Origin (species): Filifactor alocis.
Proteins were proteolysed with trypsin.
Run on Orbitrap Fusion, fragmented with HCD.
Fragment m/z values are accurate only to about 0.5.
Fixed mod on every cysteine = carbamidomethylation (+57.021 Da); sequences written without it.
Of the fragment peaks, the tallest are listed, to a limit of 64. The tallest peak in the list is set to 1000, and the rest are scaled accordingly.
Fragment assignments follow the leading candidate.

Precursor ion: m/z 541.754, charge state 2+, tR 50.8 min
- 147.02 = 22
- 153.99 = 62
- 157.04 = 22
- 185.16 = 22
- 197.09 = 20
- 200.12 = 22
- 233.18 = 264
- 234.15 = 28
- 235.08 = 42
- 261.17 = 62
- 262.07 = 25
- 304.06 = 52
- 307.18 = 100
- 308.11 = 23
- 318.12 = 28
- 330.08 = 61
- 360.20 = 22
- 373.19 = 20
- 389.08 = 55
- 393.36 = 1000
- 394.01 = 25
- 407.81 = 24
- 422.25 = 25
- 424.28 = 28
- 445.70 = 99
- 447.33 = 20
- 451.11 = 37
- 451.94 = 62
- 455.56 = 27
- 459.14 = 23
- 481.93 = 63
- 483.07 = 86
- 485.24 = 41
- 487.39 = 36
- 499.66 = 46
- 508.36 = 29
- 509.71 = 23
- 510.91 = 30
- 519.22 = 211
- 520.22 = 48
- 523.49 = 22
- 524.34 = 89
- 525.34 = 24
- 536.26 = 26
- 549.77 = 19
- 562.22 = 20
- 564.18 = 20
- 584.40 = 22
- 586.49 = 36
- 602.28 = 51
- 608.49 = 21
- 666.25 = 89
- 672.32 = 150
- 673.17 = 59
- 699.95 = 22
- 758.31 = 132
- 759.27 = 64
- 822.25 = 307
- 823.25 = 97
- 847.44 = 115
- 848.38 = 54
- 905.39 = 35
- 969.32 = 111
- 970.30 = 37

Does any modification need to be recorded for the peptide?
Yes. Modification(s): oxidation on M5.

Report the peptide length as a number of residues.
Peptide length = 9 residues.

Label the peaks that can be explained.
147.02: y1
307.18: y2
422.25: y3
519.22: y4
666.25: y5
822.25: y7
969.32: y8
485.24: y8++
261.17: b2
318.12: b3
564.18: b5
758.31: b7-H2O
233.18: a2
536.26: a5
520.22: y4 13C
759.27: b7-H2O 13C
823.25: y7 13C
970.30: y8 13C

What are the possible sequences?
IFGVM(ox)PDCK
How sure: near certain
Lower-ranked matches: none close

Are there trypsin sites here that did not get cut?
Count: 0.

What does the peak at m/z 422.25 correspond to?
The ion y3 gives the peak at m/z 422.25; it corresponds to the last 3 residues (DCK), charge 1+.

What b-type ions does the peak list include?
b2, b3 and b5.